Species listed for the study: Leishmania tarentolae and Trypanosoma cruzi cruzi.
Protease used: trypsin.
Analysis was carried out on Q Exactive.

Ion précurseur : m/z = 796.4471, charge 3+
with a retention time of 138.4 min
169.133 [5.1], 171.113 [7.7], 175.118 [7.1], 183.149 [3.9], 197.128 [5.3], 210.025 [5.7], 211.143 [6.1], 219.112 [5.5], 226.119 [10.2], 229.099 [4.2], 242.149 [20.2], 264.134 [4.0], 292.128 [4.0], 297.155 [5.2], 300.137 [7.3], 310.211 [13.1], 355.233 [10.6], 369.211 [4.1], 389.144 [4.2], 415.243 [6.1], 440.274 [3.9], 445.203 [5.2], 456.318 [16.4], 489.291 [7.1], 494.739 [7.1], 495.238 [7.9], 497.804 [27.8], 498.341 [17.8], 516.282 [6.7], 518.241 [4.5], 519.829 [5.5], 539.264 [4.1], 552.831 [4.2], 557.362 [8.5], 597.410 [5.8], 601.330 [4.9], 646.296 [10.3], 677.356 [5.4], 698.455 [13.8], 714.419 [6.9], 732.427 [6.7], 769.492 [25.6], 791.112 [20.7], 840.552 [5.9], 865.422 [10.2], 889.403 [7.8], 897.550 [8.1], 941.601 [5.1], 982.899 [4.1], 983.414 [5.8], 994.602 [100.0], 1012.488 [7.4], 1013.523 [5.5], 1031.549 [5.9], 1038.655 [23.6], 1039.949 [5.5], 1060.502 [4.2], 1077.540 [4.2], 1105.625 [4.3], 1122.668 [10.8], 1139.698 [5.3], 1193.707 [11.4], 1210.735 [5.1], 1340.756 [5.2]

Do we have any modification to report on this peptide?
Yes, report oxidation on M8.

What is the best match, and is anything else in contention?
IQLLTYPM[Oxidation]AFAQPQATVPLLR (very strong, 99%)

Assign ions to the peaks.
994.602 y9, 497.804 y9++, 769.492 y7, 242.149 b2, 498.341 y4, 698.455 y6, 310.211 int. VPL, 1193.707 y11, 1122.668 y10, 355.233 b3, 226.119 int. QP, 897.550 y8, 175.118 y1, 489.291 y9-NH3++, 714.419 b6-H2O, 732.427 b6, 211.143 int. PL, 597.410 y5, 219.112 int. AF, 197.128 int. VP, 297.155 int. AQP, 1340.756 y12, 169.133 int. VP-CO, 1105.625 y10-NH3, 552.831 y10-H2O++, 369.211 int. ATVP, 440.274 y8-H2O++, 183.149 int. PL-CO
Likely also present: QYNTVDVSVAVATPTGLITPIVK, charge 3, m/z 796.11; its peaks: 292.128 b2, 456.318 y4, 557.362 y5, 840.552 y8, 941.601 y9, 1038.655 y10, 1139.698 y11, 1210.735 y12